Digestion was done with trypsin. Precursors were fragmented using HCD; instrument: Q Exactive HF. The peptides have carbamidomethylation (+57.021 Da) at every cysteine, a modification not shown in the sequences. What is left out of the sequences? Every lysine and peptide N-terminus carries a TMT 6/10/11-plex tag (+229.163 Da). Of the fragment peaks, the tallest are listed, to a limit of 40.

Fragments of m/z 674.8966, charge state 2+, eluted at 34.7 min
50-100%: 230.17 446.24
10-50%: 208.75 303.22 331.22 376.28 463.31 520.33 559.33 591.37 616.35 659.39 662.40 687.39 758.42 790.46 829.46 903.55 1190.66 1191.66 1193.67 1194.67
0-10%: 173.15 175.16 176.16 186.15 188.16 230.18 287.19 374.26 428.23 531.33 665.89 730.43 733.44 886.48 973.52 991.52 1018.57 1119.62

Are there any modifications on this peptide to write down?
No modification to report.

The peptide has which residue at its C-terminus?
Lysine, K.

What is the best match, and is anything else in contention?
TDLGAAAGSK
ID confidence: very strong, 99%

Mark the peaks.
b(2) at 446.24; tag ion at 230.17; b(5) at 687.39; b(4) at 616.35; y(4) at 591.37; b(6) at 758.42; y(3) at 520.33; y(7) at 790.46; y(5) at 662.40; y(8) at 903.55; y(1) at 376.28; b(1) at 331.22; b(3) at 559.33; b(7) at 829.46; a(5) at 659.39; y(2) at 463.31; a(1) at 303.22; y(9) at 1018.57; b(8) at 886.48; y(6) at 733.44; a(6) at 730.43; a(3) at 531.33; b(9) at 973.52; b(2)-H2O at 428.23; precursor-H2O 2+ at 665.89

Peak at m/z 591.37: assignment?
At m/z 591.37 the ion is y(4), which denotes the last 4 residues (AGSK), charge 1+.